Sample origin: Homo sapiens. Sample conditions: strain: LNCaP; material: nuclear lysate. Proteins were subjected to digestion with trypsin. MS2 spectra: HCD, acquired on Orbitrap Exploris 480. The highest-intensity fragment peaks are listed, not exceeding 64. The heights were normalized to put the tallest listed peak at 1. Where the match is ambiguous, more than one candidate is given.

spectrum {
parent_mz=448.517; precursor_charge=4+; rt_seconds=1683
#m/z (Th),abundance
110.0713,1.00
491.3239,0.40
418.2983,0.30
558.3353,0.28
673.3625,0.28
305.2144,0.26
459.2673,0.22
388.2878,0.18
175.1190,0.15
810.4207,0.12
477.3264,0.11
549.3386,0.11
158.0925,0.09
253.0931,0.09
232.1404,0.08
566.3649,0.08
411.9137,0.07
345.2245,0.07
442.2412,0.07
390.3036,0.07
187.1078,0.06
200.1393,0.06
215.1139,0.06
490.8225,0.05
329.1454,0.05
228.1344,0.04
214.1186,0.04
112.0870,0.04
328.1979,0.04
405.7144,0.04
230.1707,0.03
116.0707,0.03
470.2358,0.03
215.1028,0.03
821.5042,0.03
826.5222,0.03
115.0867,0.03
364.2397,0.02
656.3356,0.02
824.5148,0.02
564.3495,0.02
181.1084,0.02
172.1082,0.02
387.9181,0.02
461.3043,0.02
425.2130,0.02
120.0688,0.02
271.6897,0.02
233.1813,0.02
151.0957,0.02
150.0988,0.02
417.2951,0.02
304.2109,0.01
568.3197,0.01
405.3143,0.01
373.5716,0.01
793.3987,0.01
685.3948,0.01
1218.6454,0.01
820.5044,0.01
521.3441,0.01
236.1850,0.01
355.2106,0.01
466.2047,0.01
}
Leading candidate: [TMTpro]-LMK[TMTpro]HDVNLGR
Confidence: high, 99%
Modified residues: a TMTpro tag on the N-terminus and a TMTpro tag on K3 | Elemental formula: C66[13C]14H137N19[15N]4O20S | Intensity explained: 82% | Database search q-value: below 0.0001 | Neutral mass: 1790.039 Da | Residues the ladder does not order: none
Assigned peaks:
110.07 → imm. H
112.09 → imm. R-NH3
158.09 → y1-NH3
175.12 → y1
187.11 → int(DV-CO)
200.14 → int(NL-CO)
214.12 → int(VN)
215.10 → int(DV)
215.11 → y2-NH3
228.13 → int(NL)
232.14 → y2
253.09 → int(HD)
305.21 → cleaved tag
328.20 → y3-NH3
329.15 → int(DVN)
345.22 → y3
373.57 → b4+++
390.30 → a1
405.71 → y7++
411.91 → b5+++
418.30 → b1
442.24 → y4-NH3
459.27 → y4
466.20 → int(HDVN)
491.32 → b3++
521.34 → a2
549.34 → b2
558.34 → y5
564.35 → int(MK[TMTpro])
656.34 → y6-NH3
673.36 → y6
685.39 → int(K[TMTpro]HD)
793.40 → y7-NH3
810.42 → y7